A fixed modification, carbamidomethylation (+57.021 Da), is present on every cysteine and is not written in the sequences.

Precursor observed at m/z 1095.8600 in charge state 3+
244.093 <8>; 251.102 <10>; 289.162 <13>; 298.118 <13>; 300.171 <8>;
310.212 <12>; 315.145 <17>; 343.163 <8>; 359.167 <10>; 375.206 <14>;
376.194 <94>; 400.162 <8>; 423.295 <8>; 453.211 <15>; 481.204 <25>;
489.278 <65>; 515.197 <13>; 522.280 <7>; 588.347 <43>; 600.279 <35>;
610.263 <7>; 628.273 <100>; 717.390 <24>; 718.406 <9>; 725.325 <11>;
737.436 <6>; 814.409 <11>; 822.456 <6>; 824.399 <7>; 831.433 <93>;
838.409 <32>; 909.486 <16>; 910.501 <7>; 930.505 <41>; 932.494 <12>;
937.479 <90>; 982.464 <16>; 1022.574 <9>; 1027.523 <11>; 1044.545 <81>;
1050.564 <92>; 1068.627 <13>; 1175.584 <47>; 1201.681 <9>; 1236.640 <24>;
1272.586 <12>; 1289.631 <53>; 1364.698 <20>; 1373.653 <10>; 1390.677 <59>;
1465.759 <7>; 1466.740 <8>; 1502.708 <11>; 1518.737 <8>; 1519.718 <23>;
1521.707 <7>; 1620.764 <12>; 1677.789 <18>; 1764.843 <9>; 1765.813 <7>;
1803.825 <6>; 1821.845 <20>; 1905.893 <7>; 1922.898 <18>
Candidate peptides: {"LDDHFPLVIWQTGSGTQTNMNVNEVISNR": "90%"}
Elemental formula: C142H221N41O47S | Bond coverage: 21 of 28 | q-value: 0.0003 | Order not fixed by the main ion series: L1-H4, G13-T16, N28-R29
Annotation: 244.09 (internal-NE), 289.16 (y2), 300.17 (internal-IW), 310.21 (internal-PLV), 315.15 (internal-WQ), 343.16 (internal-VNE), 359.17 (y3-NH3), 376.19 (y3), 400.16 (internal-DHF), 423.30 (internal-PLVI), 453.21 (a4), 481.20 (b4), 489.28 (y4), 588.35 (y5), 600.28 (a5), 610.26 (b5-H2O), 628.27 (b5), 717.39 (y6), 725.33 (b6), 737.44 (internal-PLVIWQ), 814.41 (y7-NH3), 831.43 (y7), 838.41 (b7), 909.49 (a8), 930.51 (y8), 937.48 (b8), 1022.57 (a9), 1027.52 (y9-NH3), 1044.55 (y9), 1050.56 (b9), 1175.58 (y10), 1236.64 (b10), 1289.63 (y11), 1364.70 (b11), 1373.65 (y12-NH3), 1390.68 (y12), 1465.76 (b12), 1518.74 (y13), 1803.83 (y17-NH3)

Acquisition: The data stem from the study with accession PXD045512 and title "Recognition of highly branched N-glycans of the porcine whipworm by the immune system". Source species: Trichuris suis. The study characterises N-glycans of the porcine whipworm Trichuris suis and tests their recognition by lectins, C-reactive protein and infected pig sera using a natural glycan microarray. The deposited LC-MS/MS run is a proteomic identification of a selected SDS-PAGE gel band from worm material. The protease here was trypsin. Measured on Q Exactive.